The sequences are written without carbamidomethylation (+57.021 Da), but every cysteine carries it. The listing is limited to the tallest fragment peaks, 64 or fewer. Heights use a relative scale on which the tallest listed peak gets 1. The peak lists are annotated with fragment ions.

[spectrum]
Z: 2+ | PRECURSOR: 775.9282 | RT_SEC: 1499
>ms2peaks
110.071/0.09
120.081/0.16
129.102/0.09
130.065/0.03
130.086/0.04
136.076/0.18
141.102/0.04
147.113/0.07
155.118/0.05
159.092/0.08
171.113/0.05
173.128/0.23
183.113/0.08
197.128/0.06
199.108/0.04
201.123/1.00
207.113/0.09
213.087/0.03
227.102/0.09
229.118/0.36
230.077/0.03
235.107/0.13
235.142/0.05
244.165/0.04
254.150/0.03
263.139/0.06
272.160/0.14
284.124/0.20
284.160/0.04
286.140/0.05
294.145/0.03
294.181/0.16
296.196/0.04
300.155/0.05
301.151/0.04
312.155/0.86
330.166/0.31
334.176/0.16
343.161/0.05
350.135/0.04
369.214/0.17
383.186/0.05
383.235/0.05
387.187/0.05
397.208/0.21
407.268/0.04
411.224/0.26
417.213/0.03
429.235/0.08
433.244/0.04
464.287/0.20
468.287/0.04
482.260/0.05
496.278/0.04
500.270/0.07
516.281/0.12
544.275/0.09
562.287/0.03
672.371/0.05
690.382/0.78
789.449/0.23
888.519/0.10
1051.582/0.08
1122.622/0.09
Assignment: unidentified

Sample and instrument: The digesting enzyme was trypsin. Mass spectrometer Q Exactive, fragmentation HCD.